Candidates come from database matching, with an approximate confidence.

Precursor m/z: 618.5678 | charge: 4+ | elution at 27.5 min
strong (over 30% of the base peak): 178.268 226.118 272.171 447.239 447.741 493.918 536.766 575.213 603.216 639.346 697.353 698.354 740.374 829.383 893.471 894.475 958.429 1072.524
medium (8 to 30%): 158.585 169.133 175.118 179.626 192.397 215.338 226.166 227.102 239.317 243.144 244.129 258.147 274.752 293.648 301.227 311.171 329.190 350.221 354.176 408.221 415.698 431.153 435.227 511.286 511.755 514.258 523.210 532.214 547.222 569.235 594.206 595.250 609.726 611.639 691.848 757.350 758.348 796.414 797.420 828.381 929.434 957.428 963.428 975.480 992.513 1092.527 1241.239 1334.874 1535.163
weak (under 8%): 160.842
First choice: DKAPVQPQQPPAAAPGGTDEKPSGK
Probability: 90%
Molecular formula: C106H171N31O37 | Theoretical neutral mass: 2470.2452 Da | Mass error: -1.3 ppm | Cleavages seen: 7 of 24 | Neutral mass: 2470.242 Da
Marked peaks: b2-H2O 226.12 | b2-NH3 227.10 | b2 244.13 | b6-H2O(2+) 311.17 | int. QPQ 354.18 | int. PPAAA 408.22 | y16(3+) 493.92 | b5 511.29 | y11(2+) 536.77 | y19(3+) 611.64 | b6 639.35 | y15(2+) 691.85 | y16(2+) 740.37 | y10 975.48 | b9 992.51 | y11 1072.52
Looks chimeric with: LREDENAEPVGTTYQK (3+), giving b4 514.26 | y6 697.35 | b6 757.35 | y7 796.41 | b7 828.38 | y8 893.47 | b8 957.43

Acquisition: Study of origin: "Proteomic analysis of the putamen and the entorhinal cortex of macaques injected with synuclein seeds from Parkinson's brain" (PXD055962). Sample conditions: organism: Papio (baboon). For digestion, trypsin was used. Fragmentation was carried out by HCD, with Orbitrap Fusion Lumos as the instrument.